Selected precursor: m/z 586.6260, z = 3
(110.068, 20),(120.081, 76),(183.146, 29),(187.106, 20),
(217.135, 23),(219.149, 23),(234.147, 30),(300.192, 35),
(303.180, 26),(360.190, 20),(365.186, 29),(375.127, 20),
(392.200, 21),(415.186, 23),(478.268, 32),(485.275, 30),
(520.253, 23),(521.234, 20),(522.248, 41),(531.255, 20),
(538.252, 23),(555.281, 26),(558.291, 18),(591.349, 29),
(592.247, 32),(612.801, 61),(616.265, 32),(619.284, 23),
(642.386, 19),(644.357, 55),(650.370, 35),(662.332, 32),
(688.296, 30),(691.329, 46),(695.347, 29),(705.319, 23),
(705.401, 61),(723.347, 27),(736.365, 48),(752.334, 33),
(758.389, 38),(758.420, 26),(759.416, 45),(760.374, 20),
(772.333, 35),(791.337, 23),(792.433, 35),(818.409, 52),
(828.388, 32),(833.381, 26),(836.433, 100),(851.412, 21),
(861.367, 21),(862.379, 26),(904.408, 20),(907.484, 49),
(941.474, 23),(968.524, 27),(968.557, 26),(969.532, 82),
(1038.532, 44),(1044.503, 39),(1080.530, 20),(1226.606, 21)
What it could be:
#1 LYTVC[+57.0215]DVAMNIIMSK | 0.99
PTMs: carbamidomethylation on C5; Share of listed intensity explained: 23%; Order not shown by the fragments: L1-D6, S14-K15
Ions assigned:
(110.068, 20) "?",(120.081, 76) "?",(183.146, 29) "?",(187.106, 20) "?",
(217.135, 23) "?",(219.149, 23) "?",(234.147, 30) "y2",(300.192, 35) "?",
(303.180, 26) "?",(360.190, 20) "b3-H2O",(365.186, 29) "y3",(375.127, 20) "?",
(392.200, 21) "?",(415.186, 23) "?",(478.268, 32) "y4",(485.275, 30) "?",
(520.253, 23) "?",(521.234, 20) "?",(522.248, 41) "?",(531.255, 20) "?",
(538.252, 23) "?",(555.281, 26) "?",(558.291, 18) "?",(591.349, 29) "y5",
(592.247, 32) "?",(612.801, 61) "?",(616.265, 32) "?",(619.284, 23) "b5-H2O",
(642.386, 19) "?",(644.357, 55) "?",(650.370, 35) "?",(662.332, 32) "?",
(688.296, 30) "?",(691.329, 46) "?",(695.347, 29) "?",(705.319, 23) "?",
(705.401, 61) "y6",(723.347, 27) "?",(736.365, 48) "?",(752.334, 33) "b6",
(758.389, 38) "?",(758.420, 26) "?",(759.416, 45) "?",(760.374, 20) "?",
(772.333, 35) "?",(791.337, 23) "?",(792.433, 35) "?",(818.409, 52) "?",
(828.388, 32) "?",(833.381, 26) "b7-H2O",(836.433, 100) "y7",(851.412, 21) "b7",
(861.367, 21) "?",(862.379, 26) "?",(904.408, 20) "b8-H2O",(907.484, 49) "y8",
(941.474, 23) "?",(968.524, 27) "?",(968.557, 26) "?",(969.532, 82) "?",
(1038.532, 44) "?",(1044.503, 39) "?",(1080.530, 20) "?",(1226.606, 21) "?"

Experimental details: Origin (species): Homo sapiens. Sample conditions: material: induced pluripotent stem cells; strain: 32R1-P32. The digesting enzyme was trypsin. Measurements were performed with TripleTOF 5600 as the instrument.